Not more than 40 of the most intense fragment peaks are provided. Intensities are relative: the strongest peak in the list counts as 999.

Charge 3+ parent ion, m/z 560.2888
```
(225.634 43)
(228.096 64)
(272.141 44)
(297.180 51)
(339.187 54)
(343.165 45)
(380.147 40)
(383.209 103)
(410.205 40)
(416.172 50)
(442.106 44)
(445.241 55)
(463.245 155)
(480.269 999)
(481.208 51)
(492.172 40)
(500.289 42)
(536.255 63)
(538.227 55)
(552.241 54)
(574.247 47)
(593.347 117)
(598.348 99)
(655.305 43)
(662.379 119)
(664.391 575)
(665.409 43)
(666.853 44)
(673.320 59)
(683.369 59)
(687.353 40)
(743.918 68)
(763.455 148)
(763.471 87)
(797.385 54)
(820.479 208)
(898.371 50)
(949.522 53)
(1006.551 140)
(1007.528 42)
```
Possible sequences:
#1 EAAGSTGVGEGVAIPHAR (0.99)
Theoretical neutral mass: 1677.8434 Da
Explained intensity: 67%
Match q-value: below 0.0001
Protein match: Nitrogen regulatory IIA protein (CCNA_03710, A0A0H3CDT8)
Protein positions: 77-94
Species: Caulobacter vibrioides
Annotation:
480.269  y4
664.391  y6
820.479  y8
463.245  y4-17
763.455  y7
1006.551  y10
593.347  y5
383.209  y3
673.320  b8
949.522  y9
297.180  y5^2+
416.172  b5
574.247  b7
666.853  y14-18^2+
655.305  b8-18

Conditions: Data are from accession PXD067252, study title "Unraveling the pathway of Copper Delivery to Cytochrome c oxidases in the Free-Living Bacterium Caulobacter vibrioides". The sample originates from Caulobacter vibrioides NA1000. Sample details: strain: NA1000; material: whole cells. Proteins were subjected to digestion with trypsin. Spectra from timsTOF Pro.